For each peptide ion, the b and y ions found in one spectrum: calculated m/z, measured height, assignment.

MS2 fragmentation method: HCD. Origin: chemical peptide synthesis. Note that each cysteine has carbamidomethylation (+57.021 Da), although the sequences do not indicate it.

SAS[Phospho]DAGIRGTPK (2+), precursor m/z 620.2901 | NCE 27
147.113 90 y1
159.076 130 b2
244.166 999 y2
326.075 50 b3
345.213 50 y3
400.243 340 y8²⁺
402.235 80 y4
441.102 100 b4
457.756 320 y9²⁺
541.255 410 y10²⁺
558.336 160 y5
671.420 40 y6
728.441 270 y7
799.478 410 y8
838.345 110 b8
914.505 240 y9
996.415 390 b10
1093.467 150 b11

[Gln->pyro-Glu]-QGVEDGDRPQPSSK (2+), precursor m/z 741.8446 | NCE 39
147.113 450 y1
169.061 70 b2
234.145 819 y2
268.129 340 b3
321.177 320 y3
397.172 150 b4
400.225 330 y7²⁺
418.230 999 y4
420.678 20 b8²⁺
457.738 10 y8²⁺
486.249 370 y9²⁺
512.199 70 b5
543.762 80 y10²⁺
546.288 10 y5
569.220 10 b6
581.760 10 b11²⁺
608.284 100 y11²⁺
643.341 170 y6
684.247 20 b7
686.329 10 y13²⁺
799.442 190 y7
840.348 400 b8
914.469 50 y8
937.401 80 b9
971.490 340 y9
1065.460 689 b10
1086.517 290 y10
1162.512 10 b11
1215.560 130 y11
1249.544 100 b12
1336.576 50 b13

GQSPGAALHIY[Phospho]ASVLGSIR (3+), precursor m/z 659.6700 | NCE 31
175.119 80 y1
186.087 280 b2
273.119 90 b3
273.174 20 y5²⁺
288.203 10 y2
432.257 170 y4
545.341 110 y5
579.800 20 y10²⁺
644.409 20 y6
648.329 200 y11²⁺
704.871 70 y12²⁺
731.441 30 y7
740.390 110 y13²⁺
775.908 120 y14²⁺
802.478 50 y8
804.419 340 y15²⁺
852.945 999 y16²⁺
896.461 420 y17²⁺
1045.508 120 y9
1158.592 100 y10
1295.651 100 y11
1408.735 20 y12

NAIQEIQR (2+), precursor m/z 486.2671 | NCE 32
175.119 110 y1
186.087 390 b2
299.171 220 b3
303.178 80 y2
337.185 30 y5²⁺
393.727 30 y6²⁺
416.262 140 y3
545.304 350 y4
673.363 999 y5
786.447 559 y6
857.484 50 y7

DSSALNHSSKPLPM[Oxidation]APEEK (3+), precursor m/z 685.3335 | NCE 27
147.113 210 y1
203.066 140 b2
276.155 559 y2
290.098 90 b3
361.135 230 b4
409.192 519 y7²⁺
474.219 100 b5
502.251 210 y4
514.260 390 y9²⁺
562.770 130 b11²⁺
619.312 310 b12²⁺
665.340 170 y12²⁺
725.321 130 b7
733.869 310 y13²⁺
776.875 120 b15²⁺
790.891 599 y14²⁺
812.353 110 b8
817.376 999 y7
847.433 420 y15²⁺
882.951 210 y16²⁺
889.923 729 b17²⁺
899.385 130 b9
926.467 500 y17²⁺
930.460 90 y8
954.444 190 b18²⁺
1027.513 649 y9
1237.617 180 b12

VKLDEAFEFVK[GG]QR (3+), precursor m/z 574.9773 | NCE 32
175.119 120 y1
228.171 70 b2
273.161 40 y3²⁺
303.178 300 y2
322.696 100 y4²⁺
328.684 10 b6²⁺
341.255 30 b3
396.230 80 y5²⁺
402.219 10 b7²⁺
456.282 30 b4
466.740 20 b8²⁺
534.285 10 y7²⁺
545.315 999 y3
644.384 609 y4
656.361 230 b6
748.381 10 y11²⁺
791.452 549 y5
803.430 160 b7
812.428 30 y12²⁺
920.495 250 y6
932.472 220 b8
1067.563 80 y7
1079.541 90 b9
1138.600 30 y8
1178.609 20 b10

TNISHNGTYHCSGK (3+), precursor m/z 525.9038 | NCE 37
147.113 120 y1
204.134 210 y2
216.098 999 b2
226.102 40 y4²⁺
291.166 320 y3
294.632 140 y5²⁺
329.182 40 b3
376.163 40 y6²⁺
426.687 20 y7²⁺
451.197 689 y4
455.198 30 y8²⁺
512.219 60 y9²⁺
553.273 20 b5
580.749 360 y10²⁺
588.256 480 y5
624.265 360 y11²⁺
667.316 20 b6
680.807 90 y12²⁺
724.337 30 b7
737.828 60 y13²⁺
751.319 240 y6
825.385 30 b8
852.367 90 y7
909.388 400 y8
1023.431 539 y9
1160.490 40 y10
1247.522 50 y11

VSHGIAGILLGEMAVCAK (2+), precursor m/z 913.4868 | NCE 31
147.113 300 y1
218.150 110 y2
324.167 460 b3
378.181 929 y3
381.188 919 b4
477.249 370 y4
494.272 999 b5
548.286 450 y5
565.309 579 b6
622.331 440 b7
679.327 240 y6
735.415 500 b8
820.437 899 y16²⁺
848.499 340 b9
863.953 150 y17²⁺
865.391 789 y8
961.583 460 b10
978.475 599 y9
1091.559 689 y10
1147.647 110 b12
1204.643 120 y11
1261.664 949 y12
1332.701 929 y13
1349.725 120 b14
1445.786 120 y14
1502.807 370 y15

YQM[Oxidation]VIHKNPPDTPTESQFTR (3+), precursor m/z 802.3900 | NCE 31
175.119 43 y1
292.129 239 b2
439.165 109 b3
483.238 195 y8²⁺
538.233 43 b4
564.287 43 b9²⁺
638.326 130 y5
639.802 43 y11²⁺
670.327 87 b11²⁺
688.328 999 y12²⁺
720.851 65 b12²⁺
767.368 43 y6
788.376 43 b6
809.397 65 y14²⁺
868.416 130 y7
877.926 152 y15²⁺
916.471 43 b7
934.469 43 y16²⁺
965.469 434 y8
984.003 87 y17²⁺
1030.514 152 b8
1057.520 152 y18²⁺
1066.516 195 y9
1181.543 87 y10
1278.596 174 y11
1375.649 174 y12
1489.692 22 y13

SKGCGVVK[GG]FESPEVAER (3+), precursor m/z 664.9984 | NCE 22
175.119 40 y1
216.134 160 b2
273.156 20 b3
304.162 20 y2
350.685 320 y6²⁺
375.199 100 y3
394.201 120 y7²⁺
433.186 60 b4
465.745 320 b8²⁺
474.267 70 y4
490.208 20 b5
532.256 70 y9²⁺
539.279 310 b9²⁺
589.276 330 b6
603.310 80 y5
603.800 629 b10²⁺
647.316 749 b11²⁺
653.325 440 y10²⁺
688.345 500 b7
695.843 50 b12²⁺
700.362 999 y6
702.859 240 y11²⁺
760.364 60 b13²⁺
780.904 80 y13²⁺
787.394 949 y7
809.898 60 b14²⁺
845.417 40 b15²⁺
860.920 70 y14²⁺
889.431 430 y15²⁺
909.938 30 b16²⁺
916.437 490 y8
930.483 170 b8
1063.505 360 y9
1077.551 50 b9
1206.594 70 b10
1293.626 100 b11
1305.643 20 y10

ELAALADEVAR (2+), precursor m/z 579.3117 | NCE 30
175.119 30 y1
243.134 300 b2
246.156 50 y2
314.171 210 b3
345.224 60 y3
385.208 170 b4
387.211 50 y7²⁺
422.730 20 y8²⁺
474.267 160 y4
498.292 50 b5
589.294 370 y5
660.331 999 y6
773.415 629 y7
844.452 430 y8
915.489 589 y9

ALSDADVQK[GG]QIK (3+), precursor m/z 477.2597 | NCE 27
147.113 290 y1
185.128 410 b2
260.197 130 y2
272.160 30 b3
379.730 20 y5²⁺
387.187 20 b4
388.255 150 y3
429.264 130 y6²⁺
486.777 100 y7²⁺
522.296 320 y8²⁺
573.251 50 b6
579.809 150 y9²⁺
585.791 30 b10²⁺
623.325 999 y10²⁺
630.393 480 y4
672.320 10 b7
679.867 100 y11²⁺
758.452 569 y5
857.520 270 y6
972.547 250 y7
1043.584 130 y8
1158.611 20 y9

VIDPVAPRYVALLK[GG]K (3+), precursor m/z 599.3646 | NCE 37
147.113 230 y1
213.160 280 b2
328.187 120 b3
389.251 559 y2
502.335 170 y3
601.374 200 y9²⁺
615.419 50 y4
636.893 300 y10²⁺
686.427 230 y11²⁺
734.954 999 y12²⁺
785.524 20 y6
792.467 310 y13²⁺
849.009 30 y14²⁺
1201.742 80 y9
1272.779 60 y10

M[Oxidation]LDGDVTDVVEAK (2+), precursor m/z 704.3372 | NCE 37
147.113 460 y1
218.150 999 y2
261.127 929 b2
347.193 679 y3
376.154 440 b3
433.175 60 b4
446.261 899 y4
545.329 480 y5
548.202 180 b5
647.271 50 b6
660.356 360 y6
761.404 579 y7
860.472 290 y8
863.345 80 b8
975.499 80 y9
1032.521 350 y10
1147.548 450 y11
1260.632 70 y12